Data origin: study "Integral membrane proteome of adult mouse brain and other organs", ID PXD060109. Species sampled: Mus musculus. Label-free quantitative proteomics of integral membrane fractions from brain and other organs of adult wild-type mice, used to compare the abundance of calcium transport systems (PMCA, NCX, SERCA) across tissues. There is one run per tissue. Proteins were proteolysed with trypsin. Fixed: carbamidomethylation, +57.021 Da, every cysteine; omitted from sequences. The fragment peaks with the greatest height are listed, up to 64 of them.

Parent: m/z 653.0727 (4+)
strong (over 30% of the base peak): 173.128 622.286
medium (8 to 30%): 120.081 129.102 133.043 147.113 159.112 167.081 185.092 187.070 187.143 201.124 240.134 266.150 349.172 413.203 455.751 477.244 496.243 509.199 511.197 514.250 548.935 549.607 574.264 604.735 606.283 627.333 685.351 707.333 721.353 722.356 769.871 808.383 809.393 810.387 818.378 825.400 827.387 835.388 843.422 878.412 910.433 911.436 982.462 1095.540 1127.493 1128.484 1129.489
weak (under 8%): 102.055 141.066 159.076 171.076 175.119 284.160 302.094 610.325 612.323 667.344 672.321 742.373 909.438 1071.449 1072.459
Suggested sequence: ADGKELAGTLDGEEKLFQTESSQR
Estimated probability: 99%
Calculated monoisotopic mass: 2608.2617 Da
Precursor error: +0.0 ppm
Matched intensity: 28%
Protein: Pre-B-cell leukemia transcription factor-interacting protein 1 (Pbxip1, Q3TVI8)
Protein's organism: Mus musculus
Peaks accounted for: {"y14++": 827.387, "y4": 477.244, "y6": 707.333, "y8": 982.462, "y9": 1095.540, "y13++": 769.871, "b9-H2O++": 413.203, "b9": 843.422, "imm F": 120.081, "b9-H2O": 825.400, "y7": 835.388, "y5": 606.283, "b7": 685.351, "b2": 187.070, "y10++": 612.323, "y1": 175.119, "a2": 159.076, "b7-H2O": 667.344, "imm E": 102.055, "b8": 742.373}
Another precursor seems to contribute: SLPSVETLGCTSVICSDK [z=3] - y1 147.113, b2 201.124, y3 349.172, y4 509.199, y5 622.286, y6 721.353, y7 808.383, y8 909.438